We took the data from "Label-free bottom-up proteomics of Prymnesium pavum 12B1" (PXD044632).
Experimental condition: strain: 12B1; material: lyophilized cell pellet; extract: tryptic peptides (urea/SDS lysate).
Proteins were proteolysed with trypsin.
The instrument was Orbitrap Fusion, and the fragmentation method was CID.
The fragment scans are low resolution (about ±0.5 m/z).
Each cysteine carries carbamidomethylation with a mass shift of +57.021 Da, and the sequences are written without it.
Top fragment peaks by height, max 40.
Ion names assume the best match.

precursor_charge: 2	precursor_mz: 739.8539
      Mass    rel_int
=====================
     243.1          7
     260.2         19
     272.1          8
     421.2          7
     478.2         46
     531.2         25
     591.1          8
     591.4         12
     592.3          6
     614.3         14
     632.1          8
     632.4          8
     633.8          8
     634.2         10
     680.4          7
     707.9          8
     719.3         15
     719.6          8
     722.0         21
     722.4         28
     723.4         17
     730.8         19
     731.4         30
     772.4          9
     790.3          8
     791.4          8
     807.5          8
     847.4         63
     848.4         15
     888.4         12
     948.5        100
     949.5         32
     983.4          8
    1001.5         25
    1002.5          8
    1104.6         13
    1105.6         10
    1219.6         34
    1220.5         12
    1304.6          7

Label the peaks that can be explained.
243.1: b2-NH3; 260.2: b2; 421.2: y3; 478.2: y4; 531.2: b5; 591.4: y5; 614.3: b6-H2O; 632.1: b6; 719.3: y6; 730.8: prec-H2O++; 772.4: y7-H2O; 790.3: y7; 847.4: y8; 848.4: y8 isotope; 888.4: b9; 948.5: y9; 949.5: y9 isotope; 983.4: b10-H2O; 1001.5: b10; 1002.5: b10 isotope; 1104.6: y11; 1105.6: y11 isotope; 1219.6: y12; 1220.5: y12 isotope; 1304.6: b13

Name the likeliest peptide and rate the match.
MQDGVTGAQLGM[Oxidation]VR
Chance of being right: 99%
Next best: none

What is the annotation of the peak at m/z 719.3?
The identity of the m/z 719.3 peak is y6: the last 6 residues (QLGMVR), charge 1+.

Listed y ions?
y3, y4, y5, y6, y7, y8, y9, y11 and y12.

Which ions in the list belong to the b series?
b2, b5, b6, b9, b10 and b13.